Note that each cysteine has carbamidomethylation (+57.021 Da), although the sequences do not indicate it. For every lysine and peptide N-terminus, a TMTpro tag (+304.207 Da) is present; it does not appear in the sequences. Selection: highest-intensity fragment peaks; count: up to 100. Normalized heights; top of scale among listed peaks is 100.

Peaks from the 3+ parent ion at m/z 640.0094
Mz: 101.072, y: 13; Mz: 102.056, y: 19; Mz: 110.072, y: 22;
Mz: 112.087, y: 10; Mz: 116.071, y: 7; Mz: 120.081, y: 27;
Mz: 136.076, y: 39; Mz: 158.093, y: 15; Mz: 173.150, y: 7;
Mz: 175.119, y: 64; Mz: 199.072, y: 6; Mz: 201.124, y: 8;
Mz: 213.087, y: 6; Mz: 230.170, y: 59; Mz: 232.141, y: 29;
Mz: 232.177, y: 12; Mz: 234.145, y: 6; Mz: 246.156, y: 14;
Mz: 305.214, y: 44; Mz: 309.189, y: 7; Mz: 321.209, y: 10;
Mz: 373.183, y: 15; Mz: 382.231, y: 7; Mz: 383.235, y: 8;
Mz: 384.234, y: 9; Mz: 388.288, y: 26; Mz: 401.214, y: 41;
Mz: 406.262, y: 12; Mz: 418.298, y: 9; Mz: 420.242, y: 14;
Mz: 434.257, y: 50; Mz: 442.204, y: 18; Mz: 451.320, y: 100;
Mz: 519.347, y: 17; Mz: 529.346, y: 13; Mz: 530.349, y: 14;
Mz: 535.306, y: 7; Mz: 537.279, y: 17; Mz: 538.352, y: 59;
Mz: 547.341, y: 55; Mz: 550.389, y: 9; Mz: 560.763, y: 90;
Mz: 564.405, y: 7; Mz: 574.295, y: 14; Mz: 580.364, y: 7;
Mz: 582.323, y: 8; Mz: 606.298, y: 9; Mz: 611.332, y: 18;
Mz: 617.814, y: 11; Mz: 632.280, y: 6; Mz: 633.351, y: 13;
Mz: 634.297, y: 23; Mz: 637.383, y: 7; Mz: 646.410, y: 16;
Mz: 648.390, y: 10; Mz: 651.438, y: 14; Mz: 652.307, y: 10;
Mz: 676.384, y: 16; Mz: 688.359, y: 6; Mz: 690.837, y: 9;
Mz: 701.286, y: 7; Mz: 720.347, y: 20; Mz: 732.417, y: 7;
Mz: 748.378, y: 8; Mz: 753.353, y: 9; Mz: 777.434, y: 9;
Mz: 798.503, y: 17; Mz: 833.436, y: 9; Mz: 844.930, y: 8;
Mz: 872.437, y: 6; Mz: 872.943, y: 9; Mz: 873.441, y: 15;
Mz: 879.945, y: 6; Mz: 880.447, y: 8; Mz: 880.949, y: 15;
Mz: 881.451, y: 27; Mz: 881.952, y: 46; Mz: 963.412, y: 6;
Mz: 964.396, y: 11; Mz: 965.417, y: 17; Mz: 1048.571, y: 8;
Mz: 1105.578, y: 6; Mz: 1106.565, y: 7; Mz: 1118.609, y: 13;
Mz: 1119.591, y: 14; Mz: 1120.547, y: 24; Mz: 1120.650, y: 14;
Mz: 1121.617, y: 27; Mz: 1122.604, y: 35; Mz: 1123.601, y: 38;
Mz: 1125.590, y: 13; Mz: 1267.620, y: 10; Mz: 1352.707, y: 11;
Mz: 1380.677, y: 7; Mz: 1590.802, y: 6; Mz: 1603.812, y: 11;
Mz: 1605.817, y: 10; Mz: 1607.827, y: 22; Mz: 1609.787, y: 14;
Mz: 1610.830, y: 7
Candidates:
- DREENGDFISK (highly likely)
Chemical formula: C70[13C]14H134N18[15N]4O28
Error: -1.3 ppm
Share of listed intensity explained: 25%
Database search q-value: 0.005
Residues the ladder does not order: R2-D7
Fragment assignments:
imm E	102.056
imm R-NH3	112.087
imm F	120.081
cleaved tag	305.214
b1	420.242
y1	451.320
y2	538.352
b7^2	560.763
b8^2	634.297
y3	651.438
b3-NH3	688.359
b9^2	690.837
y4	798.503
b9	1380.677

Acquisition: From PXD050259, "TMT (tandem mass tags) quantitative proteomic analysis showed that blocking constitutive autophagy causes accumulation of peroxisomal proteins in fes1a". Sample organism: Arabidopsis thaliana. The sample: material: seedlings; medium: MS solid medium. Peptides were generated by digestion with trypsin. Tandem mass spectra were obtained on Q Exactive HF by means of HCD fragmentation.